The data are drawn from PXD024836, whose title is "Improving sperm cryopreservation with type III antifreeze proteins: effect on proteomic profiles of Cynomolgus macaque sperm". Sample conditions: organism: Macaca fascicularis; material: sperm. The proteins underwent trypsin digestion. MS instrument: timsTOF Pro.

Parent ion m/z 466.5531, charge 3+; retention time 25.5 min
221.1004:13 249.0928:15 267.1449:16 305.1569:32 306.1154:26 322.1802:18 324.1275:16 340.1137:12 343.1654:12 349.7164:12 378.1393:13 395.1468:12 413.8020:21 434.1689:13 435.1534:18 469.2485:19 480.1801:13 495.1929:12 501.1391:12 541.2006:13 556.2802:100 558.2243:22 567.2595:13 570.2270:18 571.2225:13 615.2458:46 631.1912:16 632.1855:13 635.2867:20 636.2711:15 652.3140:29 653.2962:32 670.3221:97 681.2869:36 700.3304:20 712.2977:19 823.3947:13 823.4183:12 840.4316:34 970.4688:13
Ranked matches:
1. YQHEGINSFFR: very strong, 99%
Modifications: none
Mass error: -10.7 ppm
Matched intensity: 55%
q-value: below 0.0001
Specificity: one end was not made by the enzyme
Order not shown by the fragments: Y1-E4, F10-R11
Fragment matches: 305.1569 y2-NH3, 306.1154 HEG-H2O internal, 322.1802 y2, 324.1275 HEG internal, 469.2485 y3, 541.2006 b4-NH3, 556.2802 y4, 558.2243 b4, 615.2458 b5, 652.3140 y5-H2O, 653.2962 y5-NH3, 670.3221 y5, 823.3947 y7-NH3, 840.4316 y7